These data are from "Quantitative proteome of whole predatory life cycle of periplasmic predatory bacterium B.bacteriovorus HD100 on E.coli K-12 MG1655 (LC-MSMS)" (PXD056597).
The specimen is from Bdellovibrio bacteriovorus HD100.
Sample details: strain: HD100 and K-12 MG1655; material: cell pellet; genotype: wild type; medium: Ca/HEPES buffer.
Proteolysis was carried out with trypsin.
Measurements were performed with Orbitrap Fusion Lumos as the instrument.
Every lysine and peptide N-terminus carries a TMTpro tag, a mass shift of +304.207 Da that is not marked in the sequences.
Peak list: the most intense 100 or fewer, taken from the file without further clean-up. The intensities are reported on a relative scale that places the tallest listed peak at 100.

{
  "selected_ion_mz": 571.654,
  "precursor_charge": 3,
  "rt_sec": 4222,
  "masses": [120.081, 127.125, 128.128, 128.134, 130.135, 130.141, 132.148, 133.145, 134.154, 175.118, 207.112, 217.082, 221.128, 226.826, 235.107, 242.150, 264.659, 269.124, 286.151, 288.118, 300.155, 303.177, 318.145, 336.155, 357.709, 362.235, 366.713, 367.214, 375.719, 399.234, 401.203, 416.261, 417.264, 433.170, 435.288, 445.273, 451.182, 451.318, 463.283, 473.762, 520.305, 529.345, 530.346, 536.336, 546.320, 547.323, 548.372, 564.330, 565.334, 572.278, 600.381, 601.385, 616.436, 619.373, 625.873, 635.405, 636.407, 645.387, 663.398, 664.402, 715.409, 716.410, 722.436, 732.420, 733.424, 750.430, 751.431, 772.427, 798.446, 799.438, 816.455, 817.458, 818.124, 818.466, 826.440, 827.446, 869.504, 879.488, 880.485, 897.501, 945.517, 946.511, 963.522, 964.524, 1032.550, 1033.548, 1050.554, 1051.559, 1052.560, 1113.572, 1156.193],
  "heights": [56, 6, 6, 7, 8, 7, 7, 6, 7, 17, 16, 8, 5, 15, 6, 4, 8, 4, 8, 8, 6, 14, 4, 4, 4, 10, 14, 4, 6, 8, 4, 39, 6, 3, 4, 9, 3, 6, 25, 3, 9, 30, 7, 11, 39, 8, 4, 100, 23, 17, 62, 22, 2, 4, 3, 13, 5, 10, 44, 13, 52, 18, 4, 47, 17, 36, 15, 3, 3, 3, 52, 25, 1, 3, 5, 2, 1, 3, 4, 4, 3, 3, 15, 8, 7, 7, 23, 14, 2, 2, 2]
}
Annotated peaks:
imm F: 120.08
reporter: 127.13
reporter: 128.13
reporter: 128.13
reporter: 130.14
reporter: 130.14
reporter: 132.15
reporter: 133.15
reporter: 134.15
y1: 175.12
int. SF-CO: 207.11
int. TD: 217.08
int. SF: 235.11
int. IQ: 242.15
y2-NH3: 286.15
int. TDA: 288.12
int. DAI: 300.16
y2: 303.18
int. SFT-H2O: 318.15
int. SFT: 336.16
b1: 362.24
y3-NH3: 399.23
int. TDAI: 401.20
y3: 416.26
y3 13C: 417.26
a2: 435.29
b2-H2O: 445.27
int. SFTD: 451.18
b2: 463.28
y4: 529.35
y4 13C: 530.35
a3: 536.34
b3-H2O: 546.32
b3-H2O 13C: 547.32
b3: 564.33
b3 13C: 565.33
y5: 600.38
y5 13C: 601.39
a4: 635.41
a4 13C: 636.41
b4-H2O: 645.39
b4: 663.40
b4 13C: 664.40
y6: 715.41
y6 13C: 716.41
a5: 722.44
b5-H2O: 732.42
b5-H2O 13C: 733.42
b5: 750.43
b5 13C: 751.43
y7-H2O: 798.45
y7: 816.46
y7 13C: 817.46
y7 13C2: 818.47
a6: 869.50
b6-H2O: 879.49
b6: 897.50
y8-H2O: 945.52
y8: 963.52
y8 13C: 964.52
y9-H2O: 1032.55
y9-H2O 13C: 1033.55
y9: 1050.55
y9 13C: 1051.56
y9 13C2: 1052.56
b8: 1113.57
Proposed peptides: {"GTTVSFTDAIIQR": "99%"}
Chemical formula: C69[13C]7H126N18[15N]2O24 | Intensity explained: 89% | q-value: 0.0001 | From protein: 3-isopropylmalate dehydrogenase (leuB, Q6MNJ0) | Protein positions: 318-330 | Species: Bdellovibrio bacteriovorus | Neutral mass: 1711.940 Da | Order taken from the database: none